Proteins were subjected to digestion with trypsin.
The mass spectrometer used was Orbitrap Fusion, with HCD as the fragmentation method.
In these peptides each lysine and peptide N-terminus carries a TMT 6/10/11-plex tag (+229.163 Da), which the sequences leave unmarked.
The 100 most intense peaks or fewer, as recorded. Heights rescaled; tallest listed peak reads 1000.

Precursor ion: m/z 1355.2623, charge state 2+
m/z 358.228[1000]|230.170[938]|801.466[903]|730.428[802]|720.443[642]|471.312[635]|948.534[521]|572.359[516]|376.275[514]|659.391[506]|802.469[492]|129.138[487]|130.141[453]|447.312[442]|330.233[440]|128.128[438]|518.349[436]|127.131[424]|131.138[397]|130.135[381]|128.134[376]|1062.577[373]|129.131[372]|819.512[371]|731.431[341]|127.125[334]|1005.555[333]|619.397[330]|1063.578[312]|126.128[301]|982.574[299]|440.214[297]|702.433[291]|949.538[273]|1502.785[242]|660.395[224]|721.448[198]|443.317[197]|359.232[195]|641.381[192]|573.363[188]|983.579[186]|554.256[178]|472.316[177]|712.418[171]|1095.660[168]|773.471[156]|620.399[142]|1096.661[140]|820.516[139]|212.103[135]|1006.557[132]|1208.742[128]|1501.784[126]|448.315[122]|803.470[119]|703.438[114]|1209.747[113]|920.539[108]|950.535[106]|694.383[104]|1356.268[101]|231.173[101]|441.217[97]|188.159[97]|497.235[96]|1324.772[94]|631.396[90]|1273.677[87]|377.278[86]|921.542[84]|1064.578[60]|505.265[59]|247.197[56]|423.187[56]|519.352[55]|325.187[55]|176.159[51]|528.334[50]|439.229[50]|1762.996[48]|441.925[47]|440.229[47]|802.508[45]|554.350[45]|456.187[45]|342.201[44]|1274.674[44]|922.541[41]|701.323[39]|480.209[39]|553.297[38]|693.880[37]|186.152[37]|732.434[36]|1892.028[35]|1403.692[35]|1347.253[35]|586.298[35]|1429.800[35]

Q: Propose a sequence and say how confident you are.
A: QITSAAFGGPNLDILYVTTAAK
Confidence: 0.99

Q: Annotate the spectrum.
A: 126.128: reporter ion | 127.125: reporter ion | 127.131: reporter ion | 128.128: reporter ion | 128.134: reporter ion | 129.131: reporter ion | 129.138: reporter ion | 130.135: reporter ion | 130.141: reporter ion | 131.138: reporter ion | 212.103: PN internal | 230.170: tag ion | 231.173: tag ion iso1 | 325.187: PNL internal | 330.233: a1 | 342.201: LDI internal | 358.228: b1 | 359.232: b1 iso1 | 376.275: y1 | 377.278: y1 iso1 | 440.214: PNLD internal | 441.217: PNLD internal iso1 | 443.317: a2 | 447.312: y2 | 448.315: y2 iso1 | 471.312: b2 | 472.316: b2 iso1 | 505.265: DILY internal | 518.349: y3 | 519.352: y3 iso1 | 553.297: PNLDI internal | 554.350: b3-H2O | 572.359: b3 | 573.363: b3 iso1 | 619.397: y4 | 620.399: y4 iso1 | 631.396: a4 | 641.381: b4-H2O | 659.391: b4 | 660.395: b4 iso1 | 702.433: y5-H2O | 703.438: y5-H2O iso1 | 712.418: b5-H2O | 720.443: y5 | 721.448: y5 iso1 | 730.428: b5 | 731.431: b5 iso1 | 732.434: b5 iso2 | 773.471: a6 | 801.466: b6 | 802.469: b6 iso1 | 803.470: b6 iso2 | 819.512: y6 | 820.516: y6 iso1 | 920.539: a7 | 921.542: a7 iso1 | 922.541: a7 iso2 | 948.534: b7 | 949.538: b7 iso1 | 950.535: b7 iso2 | 982.574: y7 | 983.579: y7 iso1 | 1005.555: b8 | 1006.557: b8 iso1 | 1062.577: b9 | 1063.578: b9 iso1 | 1064.578: b9 iso2 | 1095.660: y8 | 1096.661: y8 iso1 | 1208.742: y9 | 1209.747: y9 iso1 | 1273.677: b11 | 1274.674: b11 iso1 | 1501.784: b13 | 1892.028: y16-NH3

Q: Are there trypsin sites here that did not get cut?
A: There are none.

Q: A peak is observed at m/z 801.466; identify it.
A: m/z 801.466 corresponds to b6, i.e. the first 6 residues (QITSAA), charge 1+.